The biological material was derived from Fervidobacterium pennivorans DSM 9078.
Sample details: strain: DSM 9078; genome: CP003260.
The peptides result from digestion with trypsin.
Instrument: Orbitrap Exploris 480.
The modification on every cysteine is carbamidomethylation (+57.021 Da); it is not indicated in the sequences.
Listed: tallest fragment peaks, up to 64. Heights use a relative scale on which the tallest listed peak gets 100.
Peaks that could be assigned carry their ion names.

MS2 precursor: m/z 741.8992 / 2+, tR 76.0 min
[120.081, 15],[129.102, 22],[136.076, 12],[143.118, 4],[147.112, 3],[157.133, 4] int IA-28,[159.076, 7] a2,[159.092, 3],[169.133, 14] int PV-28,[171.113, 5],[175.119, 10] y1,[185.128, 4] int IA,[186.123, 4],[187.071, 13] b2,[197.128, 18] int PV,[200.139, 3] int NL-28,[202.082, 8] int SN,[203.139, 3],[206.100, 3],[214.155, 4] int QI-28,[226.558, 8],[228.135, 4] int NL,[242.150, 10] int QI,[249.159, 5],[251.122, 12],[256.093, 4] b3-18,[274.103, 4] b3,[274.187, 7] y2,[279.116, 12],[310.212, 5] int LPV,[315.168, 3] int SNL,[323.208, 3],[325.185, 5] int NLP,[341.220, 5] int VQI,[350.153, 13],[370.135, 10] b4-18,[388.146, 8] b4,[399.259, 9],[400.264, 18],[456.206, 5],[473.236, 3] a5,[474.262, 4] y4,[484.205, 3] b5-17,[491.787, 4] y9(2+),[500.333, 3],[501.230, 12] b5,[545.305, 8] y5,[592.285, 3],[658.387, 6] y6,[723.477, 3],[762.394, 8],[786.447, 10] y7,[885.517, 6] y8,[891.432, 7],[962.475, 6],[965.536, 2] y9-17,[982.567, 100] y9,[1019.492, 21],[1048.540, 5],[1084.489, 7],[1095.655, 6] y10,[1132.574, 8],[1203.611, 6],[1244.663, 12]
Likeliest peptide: DASNLPVQIAAEVR, 99%
Formula: C63H107N19O22 | Theoretical neutral mass: 1481.7838 Da | Precursor error: +0.0 ppm | Bond coverage: 11 of 13 | Measured neutral mass: 1481.784 Da | Order taken from the database: D1-A2, A11-E12